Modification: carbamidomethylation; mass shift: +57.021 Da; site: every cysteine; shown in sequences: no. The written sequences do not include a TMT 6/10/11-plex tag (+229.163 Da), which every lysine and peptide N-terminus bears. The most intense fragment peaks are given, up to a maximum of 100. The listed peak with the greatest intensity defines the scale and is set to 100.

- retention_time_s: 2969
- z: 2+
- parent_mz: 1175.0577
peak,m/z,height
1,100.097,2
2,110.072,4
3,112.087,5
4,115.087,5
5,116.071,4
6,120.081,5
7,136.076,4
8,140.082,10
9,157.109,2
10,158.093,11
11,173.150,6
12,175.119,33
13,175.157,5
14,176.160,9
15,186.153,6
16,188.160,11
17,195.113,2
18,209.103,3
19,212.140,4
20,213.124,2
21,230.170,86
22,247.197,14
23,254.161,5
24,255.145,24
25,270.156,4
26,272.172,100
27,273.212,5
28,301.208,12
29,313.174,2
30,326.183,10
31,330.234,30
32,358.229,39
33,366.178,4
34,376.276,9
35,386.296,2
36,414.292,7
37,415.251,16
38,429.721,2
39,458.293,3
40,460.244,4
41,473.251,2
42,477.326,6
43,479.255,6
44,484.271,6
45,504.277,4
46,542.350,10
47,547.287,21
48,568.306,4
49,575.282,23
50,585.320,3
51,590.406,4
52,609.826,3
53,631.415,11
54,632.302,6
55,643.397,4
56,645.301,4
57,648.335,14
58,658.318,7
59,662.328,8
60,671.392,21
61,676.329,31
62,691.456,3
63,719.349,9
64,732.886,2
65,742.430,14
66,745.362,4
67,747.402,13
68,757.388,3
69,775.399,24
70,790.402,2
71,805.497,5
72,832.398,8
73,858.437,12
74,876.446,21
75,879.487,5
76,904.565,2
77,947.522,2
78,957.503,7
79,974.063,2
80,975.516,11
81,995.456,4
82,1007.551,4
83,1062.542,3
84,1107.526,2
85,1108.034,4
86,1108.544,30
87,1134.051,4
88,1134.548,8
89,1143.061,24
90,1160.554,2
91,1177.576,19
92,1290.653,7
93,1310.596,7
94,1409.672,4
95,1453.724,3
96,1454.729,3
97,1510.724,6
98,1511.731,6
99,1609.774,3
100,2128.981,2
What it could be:
1) QGCTVTVSDLYSM[Oxidation]NFEPR (confidence 0.99)
Mods: oxidation on M13 | Elemental formula: C97[13C]4H158N25[15N]O34S2 | Explained intensity: 69% | Bond coverage: 14 of 17 | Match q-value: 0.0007 | Protein match: Ribosyldihydronicotinamide dehydrogenase [quinone] (Nqo2, Q9JI75) | Location: 33-50 | Observed mass: 2348.101 Da
Interpreted peaks: 272.172 (y2), 230.170 (tag ion), 358.229 (b1), 175.119 (y1), 676.329 (b4), 330.234 (a1), 1108.544 (y9-CH4SO), 775.399 (b5), 1143.061 (prec-CH4SO(2+)), 255.145 (y2-NH3), 575.282 (b3), 547.287 (a3), 876.446 (b6), 1177.576 (b9), 415.251 (b2), 648.335 (a4), 747.402 (a5), 858.437 (b6-H2O), 158.093 (y1-NH3), 975.516 (b7), 832.398 (y7-CH4SO), 662.328 (y5), 1310.596 (y11-CH4SO), 658.318 (b4-H2O), 957.503 (b7-H2O), 1290.653 (b10), 1511.731 (y13-CH4SO+i), 1510.724 (y13-CH4SO), 254.161 (y2-H2O), 120.081 (Imm-F), 112.087 (Imm-R-NH3), 136.076 (Imm-Y), 995.456 (y8-CH4SO), 1409.672 (y12-CH4SO), 645.301 (y5-NH3), 745.362 (y6-CH4SO), 1454.729 (b11+i), 757.388 (b5-H2O), 1062.542 (b8), 1453.724 (b11), 947.522 (a7), 1160.554 (b9-NH3), 157.109 (y1-H2O)

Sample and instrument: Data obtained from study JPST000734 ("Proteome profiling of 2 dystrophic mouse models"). The sample is from Mus musculus. The sample: strain: C57BL/6 background; material: tibialis anterior muscle; health: mixed: healthy and Duchenne muscular dystrophy models; multiplexed genotypes: wild type, mdx, mdx52 (3 mice each); fraction: IEF fraction 40. Proteolytic enzyme: trypsin. Recorded with HCD fragmentation (instrument: Q Exactive).